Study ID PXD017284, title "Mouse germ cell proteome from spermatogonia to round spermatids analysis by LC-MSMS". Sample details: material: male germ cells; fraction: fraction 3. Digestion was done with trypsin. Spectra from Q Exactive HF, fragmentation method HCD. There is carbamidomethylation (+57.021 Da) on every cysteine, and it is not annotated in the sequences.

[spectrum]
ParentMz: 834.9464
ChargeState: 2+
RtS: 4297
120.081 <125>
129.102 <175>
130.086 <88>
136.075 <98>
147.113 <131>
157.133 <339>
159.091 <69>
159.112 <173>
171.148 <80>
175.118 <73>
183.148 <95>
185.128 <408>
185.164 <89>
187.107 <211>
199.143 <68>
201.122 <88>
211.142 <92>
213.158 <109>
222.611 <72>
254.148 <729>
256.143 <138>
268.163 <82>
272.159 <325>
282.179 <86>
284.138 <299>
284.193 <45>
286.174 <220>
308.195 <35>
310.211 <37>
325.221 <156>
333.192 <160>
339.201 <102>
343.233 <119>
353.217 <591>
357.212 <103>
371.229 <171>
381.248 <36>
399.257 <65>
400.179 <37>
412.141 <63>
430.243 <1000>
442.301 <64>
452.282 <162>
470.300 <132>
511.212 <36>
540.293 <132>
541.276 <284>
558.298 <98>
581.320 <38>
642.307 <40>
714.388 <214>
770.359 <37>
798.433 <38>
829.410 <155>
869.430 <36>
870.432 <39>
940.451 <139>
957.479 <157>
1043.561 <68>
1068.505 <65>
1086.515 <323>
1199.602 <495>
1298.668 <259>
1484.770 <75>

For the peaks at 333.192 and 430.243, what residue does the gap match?
Difference 97.051, in line with proline (P) (residue mass 97.053).

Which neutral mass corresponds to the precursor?
Neutral mass: 1667.878 Da; formula: (m/z − 1.00728) × 2.

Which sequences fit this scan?
ALSVVLEQDGVQPWK
Confidence: very high

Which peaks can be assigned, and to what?
430.243,y3
254.148,b3-18
353.217,b4-18
1199.602,y10
185.128,b2
157.133,a2
272.159,b3
1086.515,y9
284.138,int. PW
541.276,y4-17
1298.668,y11
286.174,int. SVV
714.388,y6
187.107,int. SV
129.102,y1-18
159.112,int. SV-28
371.229,b4
452.282,b5-18
333.192,y2
957.479,y8
829.410,y7
940.451,y8-17
256.143,int. PW-28
540.293,y4-18
470.300,b5
147.113,y1
343.233,a4
213.158,int. VL
558.298,y4
185.164,int. VL-28
201.122,int. LS
130.086,y1-17
268.163,int. SVV-18
171.148,int. VV-28
1484.770,y13
159.091,W immonium
199.143,int. VV
1068.505,y9-18
399.257,int. LSVV
442.301,a5
400.179,int. QDGV

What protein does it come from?
HBS1-like protein (Hbs1l, Q69ZS7), residues 111 to 125.

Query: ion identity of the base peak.
m/z 430.243 is labelled y3, which refers to the last 3 residues (PWK), charge 1+.

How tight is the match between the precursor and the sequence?
Referenced to the computed m/z of 834.9514, the error is -6.0 ppm.